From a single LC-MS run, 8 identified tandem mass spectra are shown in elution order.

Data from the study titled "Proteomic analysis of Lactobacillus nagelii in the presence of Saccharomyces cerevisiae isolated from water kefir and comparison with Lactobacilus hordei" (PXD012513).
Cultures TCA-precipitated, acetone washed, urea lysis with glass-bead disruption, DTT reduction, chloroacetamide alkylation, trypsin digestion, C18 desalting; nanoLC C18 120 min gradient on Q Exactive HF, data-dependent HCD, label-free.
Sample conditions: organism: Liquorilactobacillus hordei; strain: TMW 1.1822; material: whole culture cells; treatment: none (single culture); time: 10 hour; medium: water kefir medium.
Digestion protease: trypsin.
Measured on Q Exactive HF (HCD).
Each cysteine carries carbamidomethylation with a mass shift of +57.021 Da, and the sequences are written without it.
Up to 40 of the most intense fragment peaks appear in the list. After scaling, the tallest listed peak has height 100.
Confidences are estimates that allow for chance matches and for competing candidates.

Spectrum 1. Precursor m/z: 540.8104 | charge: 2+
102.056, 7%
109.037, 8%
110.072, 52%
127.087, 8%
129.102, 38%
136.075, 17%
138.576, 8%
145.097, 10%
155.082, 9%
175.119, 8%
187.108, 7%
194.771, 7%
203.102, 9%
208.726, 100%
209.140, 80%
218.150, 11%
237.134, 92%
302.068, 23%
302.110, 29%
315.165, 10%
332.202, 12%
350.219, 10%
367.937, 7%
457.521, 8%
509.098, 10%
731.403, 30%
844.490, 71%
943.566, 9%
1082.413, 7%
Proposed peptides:
#1 HVIAQSINAK - fairly confident
Fragment ions: 237.134 [b2], 209.140 [a2], 844.490 [y8], 110.072 [imm H], 129.102 [y1-H2O], 731.403 [y7], 218.150 [y2], 315.165 [y3-NH3], 350.219 [b3], 943.566 [y9]

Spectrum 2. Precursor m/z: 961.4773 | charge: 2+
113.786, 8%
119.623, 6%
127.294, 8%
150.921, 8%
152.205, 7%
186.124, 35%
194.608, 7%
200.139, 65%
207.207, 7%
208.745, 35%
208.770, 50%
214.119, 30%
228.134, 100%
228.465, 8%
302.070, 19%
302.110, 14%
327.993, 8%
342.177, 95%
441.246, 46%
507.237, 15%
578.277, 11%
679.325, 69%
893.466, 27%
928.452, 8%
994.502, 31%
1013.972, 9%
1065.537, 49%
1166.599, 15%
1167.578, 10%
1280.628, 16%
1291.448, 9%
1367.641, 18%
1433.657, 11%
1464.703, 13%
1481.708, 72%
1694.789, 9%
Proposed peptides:
#1 NINVNSNTATTITASDSAK - confident
Fragment ions: 228.134 [b2], 342.177 [b3], 1481.708 [y15], 679.325 [y7], 200.139 [a2], 1065.537 [y11], 441.246 [b4], 186.124 [NV-CO internal], 994.502 [y10], 214.119 [NV internal], 893.466 [y9], 1280.628 [y13], 507.237 [y5], 1166.599 [y12], 578.277 [y6], 928.452 [b9]

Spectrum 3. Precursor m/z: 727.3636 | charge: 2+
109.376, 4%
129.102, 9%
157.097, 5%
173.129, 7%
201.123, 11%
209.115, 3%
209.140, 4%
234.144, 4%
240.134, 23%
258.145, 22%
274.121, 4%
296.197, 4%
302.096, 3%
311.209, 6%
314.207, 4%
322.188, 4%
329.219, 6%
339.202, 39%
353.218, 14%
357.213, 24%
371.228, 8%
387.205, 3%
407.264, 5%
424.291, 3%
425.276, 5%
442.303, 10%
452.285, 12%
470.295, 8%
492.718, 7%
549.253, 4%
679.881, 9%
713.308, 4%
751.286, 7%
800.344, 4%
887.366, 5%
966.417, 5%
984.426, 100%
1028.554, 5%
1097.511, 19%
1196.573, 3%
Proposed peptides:
#1 GVTVLPSSGGYSDSK - confident
Fragment ions: 984.426 [y10], 339.202 [b4-H2O], 357.213 [b4], 240.134 [b3-H2O], 258.145 [b3], 1097.511 [y11], 452.285 [b5-H2O], 201.123 [VT internal], 442.303 [a5], 129.102 [a2], 470.295 [b5], 492.718 [y10++], 173.129 [VT-CO internal], 329.219 [a4], 887.366 [y9], 966.417 [y10-H2O], 157.097 [b2], 713.308 [y7], 800.344 [y8], 314.207 [TVL internal], 296.197 [TVL-H2O internal], 234.144 [y2], 549.253 [y11++], 1196.573 [y12]

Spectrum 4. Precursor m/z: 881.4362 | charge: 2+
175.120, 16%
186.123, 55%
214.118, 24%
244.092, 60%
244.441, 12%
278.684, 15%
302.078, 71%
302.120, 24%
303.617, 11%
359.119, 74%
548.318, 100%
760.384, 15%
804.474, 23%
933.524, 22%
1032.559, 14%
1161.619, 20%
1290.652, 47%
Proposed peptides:
#1 NEDIEEVEQKPYIR - confident
Fragment ions: 548.318 [y4], 359.119 [b3], 244.092 [b2], 1290.652 [y10], 804.474 [y6], 933.524 [y7], 1161.619 [y9], 175.120 [y1]

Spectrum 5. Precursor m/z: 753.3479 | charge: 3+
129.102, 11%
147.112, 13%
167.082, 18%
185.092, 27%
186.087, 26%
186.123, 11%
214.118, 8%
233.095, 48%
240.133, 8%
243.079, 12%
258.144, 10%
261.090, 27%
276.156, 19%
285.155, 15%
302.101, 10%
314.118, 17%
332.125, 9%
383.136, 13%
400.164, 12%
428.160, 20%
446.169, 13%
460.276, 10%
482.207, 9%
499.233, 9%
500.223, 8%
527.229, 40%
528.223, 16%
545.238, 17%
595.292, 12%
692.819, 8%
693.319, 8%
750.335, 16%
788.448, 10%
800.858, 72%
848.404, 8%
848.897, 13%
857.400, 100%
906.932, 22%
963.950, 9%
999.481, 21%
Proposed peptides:
#1 EMANVITDDNDHDGVATAIEK - confident
Fragment ions: 857.400 [y16++], 800.858 [y15++], 233.095 [a2], 527.229 [b5-H2O], 261.090 [b2], 186.087 [AN internal], 906.932 [y17++], 999.481 [y19++], 428.160 [b4-H2O], 276.156 [y2], 314.118 [b3-H2O], 545.238 [b5], 750.335 [y14++], 285.155 [ANV internal], 446.169 [b4], 147.112 [y1], 243.079 [b2-H2O], 186.123 [NV-CO internal], 129.102 [y1-H2O], 258.144 [y2-H2O], 460.276 [y4], 788.448 [y8], 332.125 [b3], 963.950 [y18++], 693.319 [y13++ M+1], 214.118 [NV internal], 848.404 [y16-H2O++], 692.819 [y13++]

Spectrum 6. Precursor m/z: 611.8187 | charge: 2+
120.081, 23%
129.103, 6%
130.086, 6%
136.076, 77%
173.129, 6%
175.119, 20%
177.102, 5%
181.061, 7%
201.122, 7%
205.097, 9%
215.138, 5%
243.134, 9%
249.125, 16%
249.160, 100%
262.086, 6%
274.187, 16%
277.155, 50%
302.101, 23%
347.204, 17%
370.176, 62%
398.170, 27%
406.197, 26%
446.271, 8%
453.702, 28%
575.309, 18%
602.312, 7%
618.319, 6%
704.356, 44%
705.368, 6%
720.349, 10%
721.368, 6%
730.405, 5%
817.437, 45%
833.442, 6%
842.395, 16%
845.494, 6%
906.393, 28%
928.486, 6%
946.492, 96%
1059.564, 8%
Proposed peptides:
#1 YLEIEEVATR - confident
Fragment ions: 249.160 [a2], 946.492 [y8], 136.076 [imm Y], 277.155 [b2], 817.437 [y7], 704.356 [y6], 406.197 [b3], 175.119 [y1], 575.309 [y5], 347.204 [y3], 243.134 [LE internal], 446.271 [y4], 1059.564 [y9], 928.486 [y8-H2O], 215.138 [LE-CO internal]

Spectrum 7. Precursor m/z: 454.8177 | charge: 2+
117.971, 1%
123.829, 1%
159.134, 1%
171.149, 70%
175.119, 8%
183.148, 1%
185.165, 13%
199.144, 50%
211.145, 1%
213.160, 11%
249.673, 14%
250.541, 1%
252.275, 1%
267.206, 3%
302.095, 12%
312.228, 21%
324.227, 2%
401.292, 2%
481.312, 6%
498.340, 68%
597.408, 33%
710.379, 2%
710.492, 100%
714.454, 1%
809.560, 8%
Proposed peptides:
#1 VVIVPILR - confident
Fragment ions: 710.492 [y6], 171.149 [a2], 498.340 [y4], 199.144 [b2], 597.408 [y5], 312.228 [b3], 249.673 [y4++], 185.165 [VI-CO internal], 213.160 [VI internal], 809.560 [y7], 175.119 [y1], 481.312 [y4-NH3], 324.227 [PIL internal], 183.148 [PI-CO internal], 211.145 [PI internal]

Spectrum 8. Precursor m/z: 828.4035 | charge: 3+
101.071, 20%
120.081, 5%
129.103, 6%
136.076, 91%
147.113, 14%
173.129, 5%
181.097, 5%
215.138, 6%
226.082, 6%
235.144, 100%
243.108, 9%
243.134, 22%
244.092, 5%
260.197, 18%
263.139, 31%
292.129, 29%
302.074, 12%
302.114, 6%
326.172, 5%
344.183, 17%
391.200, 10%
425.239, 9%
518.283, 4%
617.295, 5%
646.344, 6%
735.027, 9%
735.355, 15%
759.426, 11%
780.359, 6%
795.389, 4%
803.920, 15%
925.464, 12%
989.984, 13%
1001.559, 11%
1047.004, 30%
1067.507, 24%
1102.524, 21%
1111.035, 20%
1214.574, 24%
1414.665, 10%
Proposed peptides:
#1 VYQNENEFTEDINKIQEEIK - confident
Fragment ions: 235.144 [a2], 136.076 [imm Y], 263.139 [b2], 1047.004 [y17++], 292.129 [YQ internal], 1102.524 [y18-NH3++], 1111.035 [y18++], 101.071 [imm Q], 260.197 [y2], 803.920 [y13++], 147.113 [y1], 989.984 [y16++], 925.464 [y15++], 759.426 [y6], 1001.559 [y8], 391.200 [b3], 243.108 [QN internal], 129.103 [y1-H2O], 226.082 [NE-H2O internal], 646.344 [y5], 244.092 [NE internal], 120.081 [imm F], 518.283 [y4]
Apparently also in the isolation window: IETVFSSLYSGYYK (2+), giving 243.134 [b2], 344.183 [b3], 617.295 [y5], 780.359 [y6], 1067.507 [y9], 1214.574 [y10]